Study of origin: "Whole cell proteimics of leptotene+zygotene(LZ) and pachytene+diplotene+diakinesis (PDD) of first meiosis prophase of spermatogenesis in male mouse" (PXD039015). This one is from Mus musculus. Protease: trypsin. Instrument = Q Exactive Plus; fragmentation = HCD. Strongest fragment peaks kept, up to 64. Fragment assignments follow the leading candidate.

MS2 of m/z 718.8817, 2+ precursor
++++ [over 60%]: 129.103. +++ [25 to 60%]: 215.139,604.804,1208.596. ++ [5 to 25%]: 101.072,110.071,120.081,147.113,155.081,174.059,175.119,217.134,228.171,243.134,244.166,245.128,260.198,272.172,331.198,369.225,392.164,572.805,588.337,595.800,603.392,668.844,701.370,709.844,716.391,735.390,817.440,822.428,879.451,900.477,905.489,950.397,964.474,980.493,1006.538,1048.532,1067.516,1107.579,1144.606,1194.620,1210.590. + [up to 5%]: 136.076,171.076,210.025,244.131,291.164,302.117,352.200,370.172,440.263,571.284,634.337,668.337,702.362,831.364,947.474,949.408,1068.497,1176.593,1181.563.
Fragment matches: y1-H2O (129.103), a2 (215.139), y12 (1194.620), b2 (243.134), y7 (735.390), y9 (905.489), y1 (147.113), y2 (244.166), y10 (1006.538), y11 (1107.579), y3 (331.198), y6 (634.337), b7 (702.362), y12-H2O (1176.593)
Likeliest peptide: IESTTGITTTTSPK
How sure: 0.99
Modifications: none
Molecular formula: C60H105N15O25
Monoisotopic mass: 1435.7406 Da
Precursor error: +5.7 ppm
Explained intensity: 37%
Cleavages seen: 9 of 13
Protein: RB1-inducible coiled-coil protein 1 (Rb1cc1, Q9ESK9)
Species: Mus musculus